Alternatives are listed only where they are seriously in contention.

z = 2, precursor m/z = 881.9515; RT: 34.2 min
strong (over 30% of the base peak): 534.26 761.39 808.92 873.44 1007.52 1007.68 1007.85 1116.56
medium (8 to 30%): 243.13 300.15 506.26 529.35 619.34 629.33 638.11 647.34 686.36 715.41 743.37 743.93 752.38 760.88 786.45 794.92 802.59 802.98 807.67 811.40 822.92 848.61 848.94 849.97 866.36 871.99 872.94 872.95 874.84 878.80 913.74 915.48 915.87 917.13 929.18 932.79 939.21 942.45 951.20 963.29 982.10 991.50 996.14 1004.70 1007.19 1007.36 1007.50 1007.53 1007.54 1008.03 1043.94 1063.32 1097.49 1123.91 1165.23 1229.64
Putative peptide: LEGSFLGGSEAGERLLQ
Conf.: 99%
Modified residues: none | Monoisotopic mass: 1761.8897 Da | Precursor mass error: -0.7 ppm | Bonds covered: 11 of 16 | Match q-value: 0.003 | Protein match: Neurosecretory protein VGF (Vgf, Q0VGU4) | Position in protein: 285-301 | Stretches of unproven order: L1-E2, S4-F5, G12-E13, R14-L15
Ion assignments: b3 at 300.15, a5 at 506.26, y4 at 529.35, b5 at 534.26, a6 at 619.34, b6-H2O at 629.33, b6 at 647.34, b7-H2O at 686.36, y6 at 715.41, b8-H2O at 743.37, b15++ at 752.38, y15++ at 760.88, b8 at 761.39, y7 at 786.45, b16++ at 808.92, parent-H2O++ at 872.95, parent-NH3++ at 873.44, y8 at 915.48, y11 at 1116.56, y12 at 1229.64

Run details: Sample species: Mus musculus. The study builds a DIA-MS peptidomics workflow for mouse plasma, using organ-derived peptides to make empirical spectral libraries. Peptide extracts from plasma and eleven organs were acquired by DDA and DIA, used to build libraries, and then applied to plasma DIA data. Sample conditions: material: hippocampus; extract: endogenous peptide extract. These peptides were analyzed without prior protease digestion. Note that the instrument was timsTOF HT.